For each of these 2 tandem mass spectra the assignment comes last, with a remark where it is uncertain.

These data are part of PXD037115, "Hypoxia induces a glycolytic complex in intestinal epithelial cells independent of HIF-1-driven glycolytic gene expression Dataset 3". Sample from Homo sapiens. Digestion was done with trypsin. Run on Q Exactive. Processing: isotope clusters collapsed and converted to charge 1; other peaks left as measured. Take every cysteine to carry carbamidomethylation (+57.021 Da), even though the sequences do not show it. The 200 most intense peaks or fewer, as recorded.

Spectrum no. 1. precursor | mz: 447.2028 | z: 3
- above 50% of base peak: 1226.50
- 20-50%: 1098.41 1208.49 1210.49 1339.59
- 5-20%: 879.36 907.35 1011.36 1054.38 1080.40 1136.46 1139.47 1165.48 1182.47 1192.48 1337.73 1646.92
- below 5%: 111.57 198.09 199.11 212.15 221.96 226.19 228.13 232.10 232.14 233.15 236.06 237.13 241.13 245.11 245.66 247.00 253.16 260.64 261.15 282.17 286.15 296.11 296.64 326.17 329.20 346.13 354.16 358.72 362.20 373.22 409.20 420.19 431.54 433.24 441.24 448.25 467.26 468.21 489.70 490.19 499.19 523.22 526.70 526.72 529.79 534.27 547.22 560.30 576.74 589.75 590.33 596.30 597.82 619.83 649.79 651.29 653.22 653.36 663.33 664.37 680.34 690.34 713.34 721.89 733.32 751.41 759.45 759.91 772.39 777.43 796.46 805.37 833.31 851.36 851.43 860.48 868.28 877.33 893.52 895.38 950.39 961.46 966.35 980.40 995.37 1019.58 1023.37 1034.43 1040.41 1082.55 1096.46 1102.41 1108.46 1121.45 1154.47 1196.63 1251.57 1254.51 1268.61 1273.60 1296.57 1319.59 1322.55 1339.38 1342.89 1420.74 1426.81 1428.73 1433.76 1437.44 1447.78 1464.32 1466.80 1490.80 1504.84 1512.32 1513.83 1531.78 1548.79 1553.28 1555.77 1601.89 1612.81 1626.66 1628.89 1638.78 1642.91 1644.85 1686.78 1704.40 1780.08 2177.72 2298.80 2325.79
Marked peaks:
261.15 → y3 +GGK
362.20 → y4 +T
433.24 → y5 +A
877.33 → y8 +YNE[Cation:K]
1040.41 → y9 +Y
1139.47 → y10 +V
1226.50 → y11 +S
907.35 → b7
1136.46 → b10 +ATG
1023.37 → y9-NH3
1121.45 → y10-H2O
1208.49 → y11-H2O
282.17 → b3-H2O
879.36 → a7
1108.46 → a10
1339.59 → p
Shortlist:
#1 ISVYYNEATGGK and a potassium ion in place of a proton (+37.956 Da), position not fixed by the fragments - strong, 90%

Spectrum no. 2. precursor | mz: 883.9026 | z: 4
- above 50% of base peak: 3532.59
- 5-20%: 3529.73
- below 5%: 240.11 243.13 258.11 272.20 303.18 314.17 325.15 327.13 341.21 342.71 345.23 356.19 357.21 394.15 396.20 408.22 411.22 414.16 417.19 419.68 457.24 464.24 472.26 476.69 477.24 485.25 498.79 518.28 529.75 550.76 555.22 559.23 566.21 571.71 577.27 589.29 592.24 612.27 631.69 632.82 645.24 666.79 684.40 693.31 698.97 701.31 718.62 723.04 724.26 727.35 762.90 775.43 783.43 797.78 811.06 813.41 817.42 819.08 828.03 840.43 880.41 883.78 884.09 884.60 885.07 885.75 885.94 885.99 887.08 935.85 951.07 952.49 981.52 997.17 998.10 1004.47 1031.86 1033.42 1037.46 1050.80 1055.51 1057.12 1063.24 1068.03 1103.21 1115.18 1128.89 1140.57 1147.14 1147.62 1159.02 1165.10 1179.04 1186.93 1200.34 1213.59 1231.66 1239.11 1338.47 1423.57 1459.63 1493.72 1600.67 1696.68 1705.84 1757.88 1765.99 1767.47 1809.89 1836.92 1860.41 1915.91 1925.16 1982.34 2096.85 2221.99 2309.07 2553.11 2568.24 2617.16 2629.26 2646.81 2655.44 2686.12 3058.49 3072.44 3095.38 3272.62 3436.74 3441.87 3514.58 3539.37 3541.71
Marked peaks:
345.23 → y3 +AVR
684.40 → y6 +PLE
342.71 → y6++
1147.62 → y10
1705.84 → y16
1836.92 → y17 +M
1055.51 → y19++ +CI
258.11 → b3 +AEG
1423.57 → b15
1696.68 → b17 +CI
2686.12 → b27
457.24 → y4-NH3
327.13 → b4-H2O
2553.11 → b26-H2O
3532.59 → p
Shortlist:
#1 AEGSDVANAVLDGADCIMLSGETAKGDYPLEAVR, carrying a calcium ion in place of two protons (+37.947 Da) at an undetermined site - weak, 40%
#2 anything else - weak, 60%